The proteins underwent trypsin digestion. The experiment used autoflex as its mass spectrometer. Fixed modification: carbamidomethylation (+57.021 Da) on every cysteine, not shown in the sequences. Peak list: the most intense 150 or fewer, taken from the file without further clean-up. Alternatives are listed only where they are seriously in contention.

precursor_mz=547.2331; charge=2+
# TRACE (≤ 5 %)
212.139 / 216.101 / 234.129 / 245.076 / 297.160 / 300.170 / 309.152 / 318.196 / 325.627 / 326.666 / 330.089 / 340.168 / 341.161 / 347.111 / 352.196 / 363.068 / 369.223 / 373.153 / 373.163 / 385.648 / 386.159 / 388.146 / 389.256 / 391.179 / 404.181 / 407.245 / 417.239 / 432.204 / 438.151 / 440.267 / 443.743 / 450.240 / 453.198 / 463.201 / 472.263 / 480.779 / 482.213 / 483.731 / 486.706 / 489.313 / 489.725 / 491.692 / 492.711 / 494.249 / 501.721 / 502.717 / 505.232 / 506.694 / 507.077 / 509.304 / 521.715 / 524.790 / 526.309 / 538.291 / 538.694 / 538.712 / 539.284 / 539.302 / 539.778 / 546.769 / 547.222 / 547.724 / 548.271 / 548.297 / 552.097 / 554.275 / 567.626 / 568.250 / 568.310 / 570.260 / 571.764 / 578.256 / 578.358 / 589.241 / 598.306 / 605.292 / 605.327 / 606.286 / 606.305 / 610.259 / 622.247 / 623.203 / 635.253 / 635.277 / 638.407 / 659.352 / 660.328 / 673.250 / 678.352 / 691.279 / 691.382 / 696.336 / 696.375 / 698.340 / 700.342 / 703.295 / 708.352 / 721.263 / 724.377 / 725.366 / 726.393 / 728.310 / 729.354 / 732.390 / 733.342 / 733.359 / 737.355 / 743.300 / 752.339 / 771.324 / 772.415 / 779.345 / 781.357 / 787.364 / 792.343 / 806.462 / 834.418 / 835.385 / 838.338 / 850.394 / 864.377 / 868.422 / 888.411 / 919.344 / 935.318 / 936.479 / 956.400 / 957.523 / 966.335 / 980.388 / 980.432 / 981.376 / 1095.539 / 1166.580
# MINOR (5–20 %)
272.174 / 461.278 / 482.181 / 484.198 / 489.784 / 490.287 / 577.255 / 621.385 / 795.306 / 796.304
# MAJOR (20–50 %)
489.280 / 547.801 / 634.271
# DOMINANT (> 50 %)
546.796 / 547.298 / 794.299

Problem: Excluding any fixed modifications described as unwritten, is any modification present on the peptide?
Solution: None.

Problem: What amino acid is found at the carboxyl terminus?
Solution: R (arginine).

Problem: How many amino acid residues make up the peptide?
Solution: The peptide has 8 residues.

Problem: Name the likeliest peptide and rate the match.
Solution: LWCGCQNR, 99%

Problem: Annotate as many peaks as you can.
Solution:
| m/z | ion |
|---|---|
| 272.174 | a2 |
| 300.170 | b2 |
| 432.204 | a3 |
| 482.181 | y7-NH3^2+ |
| 538.712 | prec-NH3^2+ |
| 577.255 | y4 |
| 578.256 | y4 13C |
| 634.271 | y5 |
| 635.277 | y5 13C |
| 794.299 | y6 |
| 795.306 | y6 13C |
| 796.304 | y6 13C2 |
| 919.344 | b7 |
| 980.388 | y7 |

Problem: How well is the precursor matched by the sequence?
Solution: The computed m/z is 547.2369; the error is therefore -7.0 ppm.